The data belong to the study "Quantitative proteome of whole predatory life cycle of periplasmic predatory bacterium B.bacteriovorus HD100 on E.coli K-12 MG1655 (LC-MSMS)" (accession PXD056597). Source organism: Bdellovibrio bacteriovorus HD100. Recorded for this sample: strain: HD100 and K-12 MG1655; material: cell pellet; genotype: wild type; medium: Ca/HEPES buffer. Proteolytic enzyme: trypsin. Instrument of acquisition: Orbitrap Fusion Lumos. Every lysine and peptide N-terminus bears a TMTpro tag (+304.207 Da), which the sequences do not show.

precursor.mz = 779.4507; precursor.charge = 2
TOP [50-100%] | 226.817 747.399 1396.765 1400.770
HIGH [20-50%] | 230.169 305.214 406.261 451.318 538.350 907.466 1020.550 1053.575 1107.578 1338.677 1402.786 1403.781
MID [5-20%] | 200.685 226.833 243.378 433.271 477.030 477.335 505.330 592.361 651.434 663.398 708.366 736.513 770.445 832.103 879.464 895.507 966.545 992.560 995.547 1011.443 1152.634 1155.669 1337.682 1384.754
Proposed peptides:
1. TVSADELSK (confident)
Modifications: only the fixed ones
Formula: C55[13C]14H118N12[15N]4O23
Intensity explained: 40%
Backbone bonds with an ion: 7 of 8
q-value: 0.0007
Organism: Bdellovibrio bacteriovorus
Observed mass: 1556.887 Da
Residues the ladder does not order: D5-E6
Peak assignments:
305.214,tag ion
406.261,b1
451.318,y1
477.335,a2
505.330,b2
538.350,y2
592.361,b3
651.434,y3
663.398,b4
770.445,precursor-H2O++
895.507,y5
907.466,b6
966.545,y6
992.560,a7
1020.550,b7
1053.575,y7
1107.578,b8
1152.634,y8